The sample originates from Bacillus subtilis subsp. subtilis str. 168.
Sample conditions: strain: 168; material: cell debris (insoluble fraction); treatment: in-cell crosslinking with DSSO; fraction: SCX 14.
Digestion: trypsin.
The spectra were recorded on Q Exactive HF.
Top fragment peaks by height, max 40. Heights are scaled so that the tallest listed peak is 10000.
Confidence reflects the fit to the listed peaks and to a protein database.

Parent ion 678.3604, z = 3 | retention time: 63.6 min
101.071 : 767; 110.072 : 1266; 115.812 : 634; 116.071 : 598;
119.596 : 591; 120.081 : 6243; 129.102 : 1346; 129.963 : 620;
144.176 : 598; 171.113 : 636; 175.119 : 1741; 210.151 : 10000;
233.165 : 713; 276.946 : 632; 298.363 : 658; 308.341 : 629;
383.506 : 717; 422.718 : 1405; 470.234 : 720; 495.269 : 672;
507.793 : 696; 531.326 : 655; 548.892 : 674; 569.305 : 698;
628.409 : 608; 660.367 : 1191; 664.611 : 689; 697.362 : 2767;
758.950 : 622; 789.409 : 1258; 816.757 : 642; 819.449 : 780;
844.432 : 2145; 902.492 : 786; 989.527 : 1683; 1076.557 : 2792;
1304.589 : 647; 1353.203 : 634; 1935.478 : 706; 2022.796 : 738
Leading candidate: RPSEVQFISSLEEDLKR (almost certain, 99%)
Modified residues: none
Molecular formula: C88H145N25O30
Calculated mass: 2032.0589 Da
Explained intensity: 49%
Protein: CCA-adding enzyme (cca, P42977)
Taxon: Bacillus subtilis
Measured neutral mass: 2032.059 Da
Stretches of unproven order: R1-E4, D14-K16
Annotation:
immonium Q	101.07
immonium F	120.08
y1	175.12
b7^2	422.72
b4	470.23
y8^2	495.27
y4	531.33
b5	569.31
y5	660.37
b6	697.36
y6	789.41
b7	844.43
y7	902.49
y8	989.53
y9	1076.56